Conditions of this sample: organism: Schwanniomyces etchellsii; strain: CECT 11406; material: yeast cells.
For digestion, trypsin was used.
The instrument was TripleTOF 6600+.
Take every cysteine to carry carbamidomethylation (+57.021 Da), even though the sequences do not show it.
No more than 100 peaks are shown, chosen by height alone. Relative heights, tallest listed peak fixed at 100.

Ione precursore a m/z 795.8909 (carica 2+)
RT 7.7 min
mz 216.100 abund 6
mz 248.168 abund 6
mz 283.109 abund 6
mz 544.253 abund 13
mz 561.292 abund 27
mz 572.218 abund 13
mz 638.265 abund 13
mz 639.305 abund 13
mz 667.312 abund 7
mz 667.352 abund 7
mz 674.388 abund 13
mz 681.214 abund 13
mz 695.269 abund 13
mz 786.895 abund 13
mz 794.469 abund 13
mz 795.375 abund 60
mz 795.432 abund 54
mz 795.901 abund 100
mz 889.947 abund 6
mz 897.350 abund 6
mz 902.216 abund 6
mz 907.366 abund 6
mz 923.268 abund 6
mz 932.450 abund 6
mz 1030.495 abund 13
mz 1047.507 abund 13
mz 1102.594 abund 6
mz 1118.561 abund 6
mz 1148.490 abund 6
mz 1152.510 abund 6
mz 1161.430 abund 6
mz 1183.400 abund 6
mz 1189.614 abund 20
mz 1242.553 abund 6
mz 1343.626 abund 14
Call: TYHAASQSALPTDTK
How sure: 90%
Calculated mass: 1589.7686 Da; Precursor error: -0.8 ppm; Matched intensity: 20%; Bond coverage: 5 of 14; Measured neutral mass: 1589.767 Da; Residues whose order the peaks leave open: T1-H3, S6-L10, P11-D13, T14-K15
Peak assignments: b_5 544.253, y_5 561.292, precursor-H2O++ 786.895, b_10 1030.495, y_11 1118.561, y_12 1189.614, b_13 1343.626